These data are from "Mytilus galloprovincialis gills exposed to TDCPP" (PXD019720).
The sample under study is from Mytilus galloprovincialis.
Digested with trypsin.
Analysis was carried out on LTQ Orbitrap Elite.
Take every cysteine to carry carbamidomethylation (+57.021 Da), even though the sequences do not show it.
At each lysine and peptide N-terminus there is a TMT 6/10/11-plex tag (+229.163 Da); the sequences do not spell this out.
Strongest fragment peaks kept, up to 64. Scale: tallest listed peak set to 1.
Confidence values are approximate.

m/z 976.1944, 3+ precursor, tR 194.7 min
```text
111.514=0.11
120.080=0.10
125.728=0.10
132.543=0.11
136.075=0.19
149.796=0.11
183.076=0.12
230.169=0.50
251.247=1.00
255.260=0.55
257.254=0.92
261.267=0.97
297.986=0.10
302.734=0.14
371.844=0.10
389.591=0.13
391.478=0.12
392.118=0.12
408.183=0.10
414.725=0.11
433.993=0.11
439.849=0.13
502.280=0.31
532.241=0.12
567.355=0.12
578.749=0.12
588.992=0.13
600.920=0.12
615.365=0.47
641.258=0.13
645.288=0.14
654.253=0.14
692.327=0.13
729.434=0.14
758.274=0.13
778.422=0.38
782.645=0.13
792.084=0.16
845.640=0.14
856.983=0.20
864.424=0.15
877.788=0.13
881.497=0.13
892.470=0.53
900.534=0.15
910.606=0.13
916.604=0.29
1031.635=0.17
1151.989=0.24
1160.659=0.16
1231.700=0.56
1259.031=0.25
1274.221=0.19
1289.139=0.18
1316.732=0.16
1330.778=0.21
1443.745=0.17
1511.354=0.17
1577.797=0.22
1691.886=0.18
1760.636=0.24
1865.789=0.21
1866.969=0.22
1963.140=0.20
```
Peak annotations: 916.604 = y6 | 1031.635 = y7 | 1160.659 = y8 | 1231.700 = y9 | 1330.778 = y10 | 502.280 = b3 | 615.365 = b4 | 778.422 = b5 | 892.470 = b6 | 120.080 = Imm-F | 136.075 = Imm-Y | 230.169 = tag ion
Suggested sequence: SNALYNLNNSFEVAEDKLGLTR (90%)
PTMs: only the fixed ones; Mass error: +0.4 ppm